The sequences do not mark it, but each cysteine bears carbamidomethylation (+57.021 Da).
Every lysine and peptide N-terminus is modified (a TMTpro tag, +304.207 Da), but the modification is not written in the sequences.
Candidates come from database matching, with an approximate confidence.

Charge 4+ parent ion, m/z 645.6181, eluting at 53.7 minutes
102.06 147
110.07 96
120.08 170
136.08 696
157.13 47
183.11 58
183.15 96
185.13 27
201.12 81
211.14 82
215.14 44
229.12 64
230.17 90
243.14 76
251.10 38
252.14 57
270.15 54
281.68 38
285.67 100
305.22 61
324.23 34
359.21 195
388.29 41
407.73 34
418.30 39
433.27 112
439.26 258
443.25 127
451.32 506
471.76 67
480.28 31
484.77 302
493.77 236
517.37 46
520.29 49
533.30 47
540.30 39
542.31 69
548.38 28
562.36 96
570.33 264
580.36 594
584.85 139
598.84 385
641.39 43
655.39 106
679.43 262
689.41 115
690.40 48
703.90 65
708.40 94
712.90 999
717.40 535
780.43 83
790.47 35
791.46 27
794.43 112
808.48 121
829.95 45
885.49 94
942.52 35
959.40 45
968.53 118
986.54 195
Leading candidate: QHFPATPLLDYALEVEK
Chance of being right: 0.99
Modified residues: only the fixed ones
Monoisotopic mass: 2578.4292 Da
Precursor mass error: +5.4 ppm
Intensity explained: 89%
Backbone bonds with an ion: 16 of 16
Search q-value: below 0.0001
Observed mass: 2578.443 Da
Labelled peaks: E immonium 102.06, H immonium 110.07, F immonium 120.08, Y immonium 136.08, AL-CO internal 157.13, PL-CO internal 183.15, AL internal 185.13, LD-CO internal 201.12, PL internal 211.14, LE-CO internal 215.14, LD internal 229.12, LE internal 243.14, PAT-H2O internal 252.14, PAT internal 270.15, y(2)-H2O^2+ 281.68, b(2)^2+ 285.67, whole tag 305.22, PLL internal 324.23, b(3)^2+ 359.21, b(4)^2+ 407.73, b(1) 433.27, PLLD internal 439.26, b(5)^2+ 443.25, y(1) 451.32, PATPL internal 480.28, b(6)-H2O^2+ 484.77, b(6)^2+ 493.77, b(7)-H2O^2+ 533.30, b(7)^2+ 542.31, y(2)-H2O 562.36, b(2) 570.33, y(2) 580.36, b(8)^2+ 598.84, b(9)^2+ 655.39, y(3) 679.43, a(3) 689.41, b(10)-H2O^2+ 703.90, b(10)^2+ 712.90, b(3) 717.40, y(4)-H2O 790.47, y(4)-NH3 791.46, b(11)^2+ 794.43, y(4) 808.48, b(12)^2+ 829.95, b(5) 885.49, b(6)-H2O 968.53, b(6) 986.54

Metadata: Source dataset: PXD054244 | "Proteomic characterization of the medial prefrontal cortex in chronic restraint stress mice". Sample: Mus musculus. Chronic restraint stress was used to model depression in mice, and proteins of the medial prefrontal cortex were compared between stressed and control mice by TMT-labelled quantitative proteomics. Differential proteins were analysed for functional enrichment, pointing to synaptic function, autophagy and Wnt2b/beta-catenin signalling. Sample conditions: material: medial prefrontal cortex. Digest: trypsin. Tandem mass spectra were obtained on Orbitrap Fusion Lumos.